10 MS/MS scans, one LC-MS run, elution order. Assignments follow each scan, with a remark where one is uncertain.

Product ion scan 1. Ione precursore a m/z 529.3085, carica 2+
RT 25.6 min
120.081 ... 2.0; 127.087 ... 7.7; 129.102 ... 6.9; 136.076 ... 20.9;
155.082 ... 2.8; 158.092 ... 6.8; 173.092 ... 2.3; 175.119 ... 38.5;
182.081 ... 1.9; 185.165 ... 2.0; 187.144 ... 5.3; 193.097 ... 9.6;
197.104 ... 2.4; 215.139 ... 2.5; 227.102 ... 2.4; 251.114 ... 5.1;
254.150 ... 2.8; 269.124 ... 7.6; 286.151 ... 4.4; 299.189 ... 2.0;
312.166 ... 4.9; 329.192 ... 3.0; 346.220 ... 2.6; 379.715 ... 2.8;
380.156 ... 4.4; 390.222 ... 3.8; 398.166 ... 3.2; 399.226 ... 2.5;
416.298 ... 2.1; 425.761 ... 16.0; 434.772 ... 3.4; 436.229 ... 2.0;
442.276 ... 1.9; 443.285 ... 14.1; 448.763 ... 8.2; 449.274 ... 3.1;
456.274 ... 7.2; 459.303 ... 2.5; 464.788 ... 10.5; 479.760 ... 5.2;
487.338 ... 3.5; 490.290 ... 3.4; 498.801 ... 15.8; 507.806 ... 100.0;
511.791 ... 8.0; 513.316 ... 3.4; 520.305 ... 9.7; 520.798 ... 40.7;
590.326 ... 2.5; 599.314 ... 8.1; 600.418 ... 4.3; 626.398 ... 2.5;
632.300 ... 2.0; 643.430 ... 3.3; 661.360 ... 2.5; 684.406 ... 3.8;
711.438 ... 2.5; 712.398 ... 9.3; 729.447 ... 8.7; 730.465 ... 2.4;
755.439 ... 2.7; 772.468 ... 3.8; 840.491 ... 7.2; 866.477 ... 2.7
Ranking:
  ERELAIK[Carbamyl]R (confidence 0.90)
Calculated mass: 1056.6040 Da
Species: Salpingoeca rosetta
Peak identities: [(158.092, "y1-NH3"), (175.119, "y1"), (269.124, "b2-NH3"), (286.151, "b2"), (329.192, "y2-NH3"), (346.220, "y2"), (398.166, "b3-NH3"), (442.276, "y3-NH3"), (456.274, "y7-NH3 2+"), (459.303, "y3"), (464.788, "y7 2+"), (513.316, "y4-NH3"), (520.305, "precursor-H2O 2+"), (520.798, "precursor-NH3 2+"), (599.314, "b5"), (626.398, "y5-NH3"), (643.430, "y5"), (684.406, "a6"), (712.398, "b6"), (755.439, "y6-NH3"), (772.468, "y6"), (866.477, "b7-NH3")]

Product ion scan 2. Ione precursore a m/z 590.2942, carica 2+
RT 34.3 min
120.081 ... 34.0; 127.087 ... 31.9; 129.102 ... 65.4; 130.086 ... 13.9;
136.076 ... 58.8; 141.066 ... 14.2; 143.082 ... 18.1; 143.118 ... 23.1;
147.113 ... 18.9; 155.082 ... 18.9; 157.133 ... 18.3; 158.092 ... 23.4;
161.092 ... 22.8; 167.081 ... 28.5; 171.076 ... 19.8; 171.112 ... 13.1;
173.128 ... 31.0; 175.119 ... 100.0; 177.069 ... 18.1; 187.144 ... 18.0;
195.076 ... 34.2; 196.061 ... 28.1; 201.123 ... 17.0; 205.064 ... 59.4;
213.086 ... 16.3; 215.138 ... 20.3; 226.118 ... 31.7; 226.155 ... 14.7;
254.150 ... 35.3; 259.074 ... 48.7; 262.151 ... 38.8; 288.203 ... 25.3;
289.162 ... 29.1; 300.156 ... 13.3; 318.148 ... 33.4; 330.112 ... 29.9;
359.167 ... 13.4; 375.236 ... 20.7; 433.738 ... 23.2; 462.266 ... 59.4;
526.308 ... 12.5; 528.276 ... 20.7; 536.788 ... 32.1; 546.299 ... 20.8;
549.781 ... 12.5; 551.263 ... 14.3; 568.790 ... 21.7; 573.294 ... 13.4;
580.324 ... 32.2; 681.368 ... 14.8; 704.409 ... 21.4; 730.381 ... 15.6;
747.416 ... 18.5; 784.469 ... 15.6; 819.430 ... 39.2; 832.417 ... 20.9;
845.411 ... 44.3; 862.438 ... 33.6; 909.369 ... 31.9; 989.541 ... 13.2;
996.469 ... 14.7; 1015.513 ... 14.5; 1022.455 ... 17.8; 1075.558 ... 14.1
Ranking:
  M[Oxidation]GLDNK[Carbamyl]SLSR (confidence 0.90)
Calculated mass: 1178.5714 Da
Species: Salpingoeca rosetta
Peak identities: [(141.066, "b2-CH4SO"), (158.092, "y1-NH3"), (175.119, "y1"), (177.069, "a2"), (205.064, "b2"), (254.150, "b3-CH4SO"), (262.151, "y2"), (318.148, "b3"), (375.236, "y3"), (462.266, "y4"), (730.381, "y6-NH3"), (747.416, "y6"), (845.411, "y7-NH3"), (862.438, "y7"), (1015.513, "y9-NH3")]

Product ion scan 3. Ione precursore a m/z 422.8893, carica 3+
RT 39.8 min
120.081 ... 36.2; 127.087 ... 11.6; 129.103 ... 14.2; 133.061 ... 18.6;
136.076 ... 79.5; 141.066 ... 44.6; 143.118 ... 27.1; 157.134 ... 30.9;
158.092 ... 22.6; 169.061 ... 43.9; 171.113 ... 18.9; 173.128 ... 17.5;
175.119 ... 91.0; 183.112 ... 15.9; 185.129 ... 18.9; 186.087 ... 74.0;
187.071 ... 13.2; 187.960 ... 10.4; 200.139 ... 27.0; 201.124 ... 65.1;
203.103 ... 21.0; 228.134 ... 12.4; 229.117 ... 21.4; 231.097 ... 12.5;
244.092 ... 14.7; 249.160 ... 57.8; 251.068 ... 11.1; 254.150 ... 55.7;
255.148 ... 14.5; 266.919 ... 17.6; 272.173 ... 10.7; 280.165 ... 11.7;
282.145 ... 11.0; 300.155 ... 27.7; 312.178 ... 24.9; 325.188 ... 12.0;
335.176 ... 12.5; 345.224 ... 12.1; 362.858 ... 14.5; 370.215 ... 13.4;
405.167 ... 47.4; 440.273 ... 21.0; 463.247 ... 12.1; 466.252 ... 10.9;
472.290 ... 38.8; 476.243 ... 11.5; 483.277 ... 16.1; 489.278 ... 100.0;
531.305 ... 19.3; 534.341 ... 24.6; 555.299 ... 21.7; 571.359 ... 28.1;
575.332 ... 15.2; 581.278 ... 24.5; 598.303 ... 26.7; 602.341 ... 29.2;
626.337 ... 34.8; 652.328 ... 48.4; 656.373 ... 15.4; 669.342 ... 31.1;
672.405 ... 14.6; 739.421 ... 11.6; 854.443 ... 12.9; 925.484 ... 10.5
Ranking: no peptide assigned

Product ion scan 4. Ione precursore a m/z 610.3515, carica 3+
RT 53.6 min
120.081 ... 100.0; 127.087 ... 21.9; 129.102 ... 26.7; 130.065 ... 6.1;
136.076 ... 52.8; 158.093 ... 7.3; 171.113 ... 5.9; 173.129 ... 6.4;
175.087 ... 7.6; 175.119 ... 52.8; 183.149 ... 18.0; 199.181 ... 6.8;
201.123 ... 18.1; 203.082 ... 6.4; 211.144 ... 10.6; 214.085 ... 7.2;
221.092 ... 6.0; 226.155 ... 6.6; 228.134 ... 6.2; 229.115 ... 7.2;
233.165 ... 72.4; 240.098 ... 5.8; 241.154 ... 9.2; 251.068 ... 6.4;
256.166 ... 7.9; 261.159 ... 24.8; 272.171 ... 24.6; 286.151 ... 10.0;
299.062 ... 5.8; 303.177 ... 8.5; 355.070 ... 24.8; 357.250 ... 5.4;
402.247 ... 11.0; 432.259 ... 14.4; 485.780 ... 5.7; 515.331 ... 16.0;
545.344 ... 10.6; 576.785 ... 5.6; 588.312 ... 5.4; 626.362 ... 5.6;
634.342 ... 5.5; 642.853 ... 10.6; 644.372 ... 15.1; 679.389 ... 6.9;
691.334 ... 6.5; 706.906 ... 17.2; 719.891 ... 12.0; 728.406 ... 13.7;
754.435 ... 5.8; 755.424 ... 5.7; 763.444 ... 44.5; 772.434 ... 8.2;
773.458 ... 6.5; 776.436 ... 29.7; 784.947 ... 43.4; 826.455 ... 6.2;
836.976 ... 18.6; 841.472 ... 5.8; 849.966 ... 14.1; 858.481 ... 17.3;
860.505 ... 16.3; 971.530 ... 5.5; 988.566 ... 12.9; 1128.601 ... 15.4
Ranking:
  LFLK[Carbamyl]RPTGTQELVQR (confidence 0.90)
Calculated mass: 1828.0319 Da
Species: Salpingoeca rosetta
Peak identities: [(120.081, "imm. F"), (158.093, "y1-NH3"), (175.119, "y1"), (228.134, "internal-VQ"), (233.165, "a2"), (261.159, "b2"), (286.151, "y2-NH3"), (303.177, "y2"), (402.247, "y3"), (432.259, "internal-FLK[Carbamyl]"), (515.331, "y4"), (545.344, "b4"), (626.362, "y5-H2O"), (634.342, "y11-NH3 2+"), (642.853, "y11 2+"), (644.372, "y5"), (719.891, "y12-NH3 2+"), (728.406, "y12 2+"), (755.424, "b13-NH3 2+"), (772.434, "y6"), (776.436, "y13-NH3 2+"), (784.947, "y13 2+"), (849.966, "y14-NH3 2+"), (858.481, "y14 2+"), (1128.601, "y10")]

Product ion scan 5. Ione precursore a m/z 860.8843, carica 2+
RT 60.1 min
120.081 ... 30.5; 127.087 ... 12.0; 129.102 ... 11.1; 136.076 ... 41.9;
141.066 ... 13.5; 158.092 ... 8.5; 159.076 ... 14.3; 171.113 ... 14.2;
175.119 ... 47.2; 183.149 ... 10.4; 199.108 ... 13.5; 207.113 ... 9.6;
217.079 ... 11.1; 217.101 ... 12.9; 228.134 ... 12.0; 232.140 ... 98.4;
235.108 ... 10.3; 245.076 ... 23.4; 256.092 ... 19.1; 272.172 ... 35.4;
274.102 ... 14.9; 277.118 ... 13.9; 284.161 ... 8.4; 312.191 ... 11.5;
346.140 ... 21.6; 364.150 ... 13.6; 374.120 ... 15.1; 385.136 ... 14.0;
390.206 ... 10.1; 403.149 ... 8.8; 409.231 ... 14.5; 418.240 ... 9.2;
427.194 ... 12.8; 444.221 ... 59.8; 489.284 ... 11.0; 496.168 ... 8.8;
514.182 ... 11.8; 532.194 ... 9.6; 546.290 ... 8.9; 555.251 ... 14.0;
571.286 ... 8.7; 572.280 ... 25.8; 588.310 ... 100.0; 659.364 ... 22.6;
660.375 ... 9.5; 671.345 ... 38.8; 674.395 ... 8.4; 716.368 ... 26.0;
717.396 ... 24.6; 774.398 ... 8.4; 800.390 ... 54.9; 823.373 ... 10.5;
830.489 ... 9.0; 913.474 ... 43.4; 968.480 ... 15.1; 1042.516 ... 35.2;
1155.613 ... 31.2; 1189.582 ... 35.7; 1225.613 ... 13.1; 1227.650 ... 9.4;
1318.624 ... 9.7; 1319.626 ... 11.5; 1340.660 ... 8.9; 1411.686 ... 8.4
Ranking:
  GTN[Deamidated]EEFEIEVQPDGR (confidence 0.99)
Calculated mass: 1719.7588 Da
Species: Salpingoeca rosetta
Peak identities: [(120.081, "imm. F"), (141.066, "b2-H2O"), (158.092, "y1-NH3"), (159.076, "b2"), (175.119, "y1"), (228.134, "internal-VQ"), (232.140, "y2"), (245.076, "internal-N[Deamidated]E"), (256.092, "b3-H2O"), (274.102, "b3"), (277.118, "internal-EF"), (374.120, "internal-N[Deamidated]EE"), (385.136, "b4-H2O"), (403.149, "b4"), (427.194, "y4-NH3"), (444.221, "y4"), (514.182, "b5-H2O"), (532.194, "b5"), (555.251, "y5-NH3"), (572.280, "y5"), (671.345, "y6"), (800.390, "y7"), (823.373, "y14-H2O 2+"), (913.474, "y8"), (1042.516, "y9"), (1189.582, "y10"), (1318.624, "y11"), (1319.626, "y11 iso1")]

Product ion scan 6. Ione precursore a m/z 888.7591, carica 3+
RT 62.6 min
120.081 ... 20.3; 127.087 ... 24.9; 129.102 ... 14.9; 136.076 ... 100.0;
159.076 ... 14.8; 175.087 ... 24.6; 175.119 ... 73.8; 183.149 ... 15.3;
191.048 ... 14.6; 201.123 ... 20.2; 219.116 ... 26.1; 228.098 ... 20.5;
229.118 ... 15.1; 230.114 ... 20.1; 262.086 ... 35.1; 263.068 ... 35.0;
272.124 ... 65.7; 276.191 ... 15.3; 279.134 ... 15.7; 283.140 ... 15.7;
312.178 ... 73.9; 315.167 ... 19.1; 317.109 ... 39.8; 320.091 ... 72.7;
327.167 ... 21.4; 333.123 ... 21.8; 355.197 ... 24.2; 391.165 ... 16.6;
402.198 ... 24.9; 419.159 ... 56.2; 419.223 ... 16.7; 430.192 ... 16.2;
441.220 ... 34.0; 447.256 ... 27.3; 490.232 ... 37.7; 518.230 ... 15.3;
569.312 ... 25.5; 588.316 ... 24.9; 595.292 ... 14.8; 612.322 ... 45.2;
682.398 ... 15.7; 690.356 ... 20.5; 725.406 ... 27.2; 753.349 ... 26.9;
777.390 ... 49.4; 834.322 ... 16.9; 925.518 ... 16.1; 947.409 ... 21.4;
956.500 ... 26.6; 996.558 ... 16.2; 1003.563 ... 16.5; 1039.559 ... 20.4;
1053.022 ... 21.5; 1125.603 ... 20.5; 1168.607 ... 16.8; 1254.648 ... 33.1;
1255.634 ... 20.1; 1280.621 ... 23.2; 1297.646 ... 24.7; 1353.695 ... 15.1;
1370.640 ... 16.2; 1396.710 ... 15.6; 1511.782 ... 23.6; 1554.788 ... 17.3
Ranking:
  VGDM[Oxidation]VSGGDIYGTVEENSLIK[Carbamyl]EHR (confidence 0.90)
Calculated mass: 2663.2497 Da
Species: Salpingoeca rosetta
Peak identities: [(129.102, "a2"), (136.076, "imm. Y"), (159.076, "internal-GT"), (175.119, "y1"), (201.123, "internal-TV"), (229.118, "internal-DI"), (263.068, "internal-DM[Oxidation]"), (272.124, "b3"), (312.178, "y2"), (315.167, "internal-NSL"), (317.109, "internal-SGGD"), (320.091, "internal-GDM[Oxidation]"), (391.165, "a4"), (419.159, "b4"), (441.220, "y3"), (490.232, "a5"), (518.230, "b5"), (595.292, "y4-NH3"), (612.322, "y4"), (725.406, "y5"), (834.322, "b9"), (925.518, "y7"), (947.409, "b10"), (1039.559, "y8"), (1168.607, "y9"), (1280.621, "y10-NH3"), (1297.646, "y10"), (1396.710, "y11"), (1554.788, "y13")]

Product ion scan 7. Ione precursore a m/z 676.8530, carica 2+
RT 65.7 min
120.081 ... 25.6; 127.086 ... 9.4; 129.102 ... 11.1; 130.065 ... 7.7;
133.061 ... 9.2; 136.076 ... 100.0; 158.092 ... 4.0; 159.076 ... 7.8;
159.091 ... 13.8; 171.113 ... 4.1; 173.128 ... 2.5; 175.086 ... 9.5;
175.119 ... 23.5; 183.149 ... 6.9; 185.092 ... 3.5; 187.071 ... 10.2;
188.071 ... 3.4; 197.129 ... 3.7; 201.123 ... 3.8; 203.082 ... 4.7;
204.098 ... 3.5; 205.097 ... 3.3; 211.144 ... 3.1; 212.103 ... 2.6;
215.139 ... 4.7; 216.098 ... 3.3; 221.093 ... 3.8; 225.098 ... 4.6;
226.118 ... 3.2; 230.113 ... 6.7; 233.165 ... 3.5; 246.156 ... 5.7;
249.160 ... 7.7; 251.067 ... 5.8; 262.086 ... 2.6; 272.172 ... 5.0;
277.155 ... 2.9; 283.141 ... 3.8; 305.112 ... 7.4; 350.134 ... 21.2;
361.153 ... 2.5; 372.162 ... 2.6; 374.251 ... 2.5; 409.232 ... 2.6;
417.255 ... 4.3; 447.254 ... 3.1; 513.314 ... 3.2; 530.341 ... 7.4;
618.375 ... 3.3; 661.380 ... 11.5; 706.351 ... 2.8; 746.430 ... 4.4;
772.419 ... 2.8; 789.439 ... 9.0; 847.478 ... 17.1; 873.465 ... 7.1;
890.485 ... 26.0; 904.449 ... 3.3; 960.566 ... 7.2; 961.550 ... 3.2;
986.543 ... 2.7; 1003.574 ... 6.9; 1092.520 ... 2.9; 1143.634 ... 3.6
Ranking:
  DAYITQMIK[Carbamyl]AR (confidence 0.90)
Calculated mass: 1351.6918 Da
Peak identities: [(136.076, "imm. Y"), (158.092, "y1-NH3"), (159.076, "a2"), (175.119, "y1"), (187.071, "b2"), (197.129, "internal-IT-H2O"), (212.103, "internal-TQ-H2O"), (215.139, "internal-IT"), (230.113, "internal-TQ"), (246.156, "y2"), (249.160, "internal-YI-CO"), (277.155, "internal-YI"), (350.134, "b3"), (361.153, "internal-TQM"), (417.255, "y3"), (513.314, "y4-NH3"), (530.341, "y4"), (661.380, "y5"), (772.419, "y6-NH3"), (789.439, "y6"), (873.465, "y7-NH3"), (890.485, "y7"), (986.543, "y8-NH3"), (1003.574, "y8")]

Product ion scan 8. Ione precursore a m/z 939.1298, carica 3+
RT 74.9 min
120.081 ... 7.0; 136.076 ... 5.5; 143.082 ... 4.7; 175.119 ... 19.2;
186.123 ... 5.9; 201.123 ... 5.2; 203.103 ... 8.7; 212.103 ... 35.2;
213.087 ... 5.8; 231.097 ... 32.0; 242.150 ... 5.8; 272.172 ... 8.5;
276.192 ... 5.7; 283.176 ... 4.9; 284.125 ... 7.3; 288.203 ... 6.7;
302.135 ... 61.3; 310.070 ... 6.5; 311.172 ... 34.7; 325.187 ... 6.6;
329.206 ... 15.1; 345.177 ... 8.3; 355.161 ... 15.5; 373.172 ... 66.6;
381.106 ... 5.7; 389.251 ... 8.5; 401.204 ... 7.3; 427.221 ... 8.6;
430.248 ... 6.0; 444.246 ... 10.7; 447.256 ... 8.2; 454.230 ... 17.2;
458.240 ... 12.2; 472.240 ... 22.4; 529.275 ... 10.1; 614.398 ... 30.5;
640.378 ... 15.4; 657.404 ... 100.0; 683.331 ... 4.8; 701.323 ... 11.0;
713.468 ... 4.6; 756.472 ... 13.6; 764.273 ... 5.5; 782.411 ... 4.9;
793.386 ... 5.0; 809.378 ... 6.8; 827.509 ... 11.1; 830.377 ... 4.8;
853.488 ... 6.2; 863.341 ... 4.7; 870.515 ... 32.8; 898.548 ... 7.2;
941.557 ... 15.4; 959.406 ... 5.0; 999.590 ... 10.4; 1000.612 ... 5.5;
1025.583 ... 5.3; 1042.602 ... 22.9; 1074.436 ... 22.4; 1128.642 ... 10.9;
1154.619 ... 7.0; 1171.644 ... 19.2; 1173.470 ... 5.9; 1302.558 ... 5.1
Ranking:
  TEAAVPNVFAGDEEDVETANVPK[Carbamyl]TLR (confidence 0.90)
Calculated mass: 2814.3672 Da
Species: Salpingoeca rosetta
Peak identities: [(120.081, "imm. F"), (143.082, "internal-AA"), (175.119, "y1"), (186.123, "y3-H2O 2+"), (203.103, "a2"), (212.103, "internal-PN"), (213.087, "b2-H2O"), (231.097, "b2"), (242.150, "internal-AAV"), (284.125, "b3-H2O"), (288.203, "y2"), (302.135, "b3"), (311.172, "internal-VPN"), (329.206, "y5 2+"), (345.177, "a4"), (355.161, "b4-H2O"), (373.172, "b4"), (389.251, "y3"), (401.204, "internal-VETA"), (444.246, "a5"), (454.230, "b5-H2O"), (458.240, "internal-PNVF"), (472.240, "b5"), (529.275, "internal-PNVFA"), (640.378, "y5-NH3"), (657.404, "y5"), (683.331, "b7"), (756.472, "y6"), (782.411, "b8"), (853.488, "y7-NH3"), (870.515, "y7"), (941.557, "y8"), (1025.583, "y9-NH3"), (1042.602, "y9"), (1154.619, "y10-NH3"), (1171.644, "y10")]

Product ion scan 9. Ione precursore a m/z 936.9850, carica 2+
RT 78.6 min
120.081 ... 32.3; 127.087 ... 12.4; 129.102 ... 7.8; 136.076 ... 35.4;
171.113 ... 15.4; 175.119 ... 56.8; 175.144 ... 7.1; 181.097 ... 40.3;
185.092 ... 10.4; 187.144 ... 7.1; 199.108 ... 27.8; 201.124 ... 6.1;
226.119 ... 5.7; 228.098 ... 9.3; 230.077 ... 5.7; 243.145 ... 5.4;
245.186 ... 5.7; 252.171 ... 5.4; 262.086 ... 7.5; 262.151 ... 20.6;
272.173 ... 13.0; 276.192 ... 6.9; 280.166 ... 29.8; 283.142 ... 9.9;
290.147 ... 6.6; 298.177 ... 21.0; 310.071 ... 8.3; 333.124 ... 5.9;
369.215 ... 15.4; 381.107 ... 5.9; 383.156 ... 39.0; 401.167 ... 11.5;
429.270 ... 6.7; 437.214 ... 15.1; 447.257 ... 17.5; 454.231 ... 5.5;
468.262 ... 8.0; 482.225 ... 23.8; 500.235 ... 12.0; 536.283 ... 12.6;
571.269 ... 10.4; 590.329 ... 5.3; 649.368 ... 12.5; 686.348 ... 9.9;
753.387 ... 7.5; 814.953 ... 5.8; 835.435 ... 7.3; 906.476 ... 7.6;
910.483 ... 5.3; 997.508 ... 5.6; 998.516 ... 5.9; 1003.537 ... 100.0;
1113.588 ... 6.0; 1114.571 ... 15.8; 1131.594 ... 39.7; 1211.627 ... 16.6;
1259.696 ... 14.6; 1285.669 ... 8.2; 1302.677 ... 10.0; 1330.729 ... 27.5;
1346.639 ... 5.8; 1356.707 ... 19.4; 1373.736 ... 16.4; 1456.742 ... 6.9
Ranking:
  SDPTVAK[Carbamyl]QPAWLVFDR (confidence 0.90)
Calculated mass: 1871.9530 Da
Species: Salpingoeca rosetta
Peak identities: [(120.081, "imm. F"), (171.113, "internal-VA"), (175.119, "y1"), (181.097, "internal-PT-H2O"), (199.108, "internal-PT"), (201.124, "internal-TV"), (226.119, "internal-QP"), (243.145, "internal-AK[Carbamyl]"), (280.166, "internal-PTV-H2O"), (290.147, "y2"), (298.177, "internal-PTV"), (369.215, "internal-PTVA"), (383.156, "b4-H2O"), (401.167, "b4"), (437.214, "y3"), (468.262, "internal-PAWL"), (482.225, "b5-H2O"), (500.235, "b5"), (536.283, "y4"), (571.269, "b6"), (649.368, "y5"), (906.476, "y7"), (1003.537, "y8"), (1113.588, "y9-H2O"), (1114.571, "y9-NH3"), (1131.594, "y9"), (1285.669, "y10-NH3"), (1356.707, "y11-NH3"), (1373.736, "y11")]

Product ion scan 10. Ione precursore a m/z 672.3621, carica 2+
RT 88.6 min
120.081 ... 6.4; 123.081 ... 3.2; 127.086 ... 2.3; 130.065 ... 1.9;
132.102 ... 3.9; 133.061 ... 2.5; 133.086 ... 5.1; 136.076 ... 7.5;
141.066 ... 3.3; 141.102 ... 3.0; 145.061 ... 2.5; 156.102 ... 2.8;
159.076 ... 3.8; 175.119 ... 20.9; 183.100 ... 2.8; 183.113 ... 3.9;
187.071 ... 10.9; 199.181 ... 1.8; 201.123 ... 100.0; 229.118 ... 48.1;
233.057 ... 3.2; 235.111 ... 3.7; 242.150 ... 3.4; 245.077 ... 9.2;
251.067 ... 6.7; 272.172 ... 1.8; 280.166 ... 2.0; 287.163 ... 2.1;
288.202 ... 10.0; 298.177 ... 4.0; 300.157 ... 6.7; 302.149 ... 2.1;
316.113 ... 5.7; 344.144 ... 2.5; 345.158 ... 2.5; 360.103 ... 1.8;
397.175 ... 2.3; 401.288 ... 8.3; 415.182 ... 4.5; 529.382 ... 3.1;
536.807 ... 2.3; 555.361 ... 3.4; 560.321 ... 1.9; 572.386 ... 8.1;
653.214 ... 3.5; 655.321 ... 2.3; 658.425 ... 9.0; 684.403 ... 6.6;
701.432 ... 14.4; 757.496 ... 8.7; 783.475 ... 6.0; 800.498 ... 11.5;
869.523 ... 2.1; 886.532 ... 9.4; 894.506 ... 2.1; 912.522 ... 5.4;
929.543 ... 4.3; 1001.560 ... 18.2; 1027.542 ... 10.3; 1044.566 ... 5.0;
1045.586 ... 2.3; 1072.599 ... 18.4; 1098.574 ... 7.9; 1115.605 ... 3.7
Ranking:
  DLADEVEK[Carbamyl]LLR (confidence 0.90)
Calculated mass: 1342.7092 Da
Species: Salpingoeca rosetta
Peak identities: [(159.076, "internal-AD-CO"), (175.119, "y1"), (187.071, "internal-AD"), (201.123, "a2"), (229.118, "b2"), (245.077, "internal-DE"), (288.202, "y2"), (300.157, "b3"), (316.113, "internal-ADE"), (344.144, "internal-DEV"), (397.175, "b4-H2O"), (401.288, "y3"), (415.182, "b4"), (555.361, "y4-NH3"), (572.386, "y4"), (684.403, "y5-NH3"), (701.432, "y5"), (783.475, "y6-NH3"), (800.498, "y6"), (912.522, "y7-NH3"), (929.543, "y7"), (1027.542, "y8-NH3"), (1044.566, "y8"), (1098.574, "y9-NH3"), (1115.605, "y9")]

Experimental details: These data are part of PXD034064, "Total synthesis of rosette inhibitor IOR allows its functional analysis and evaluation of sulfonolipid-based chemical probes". Enzyme: trypsin.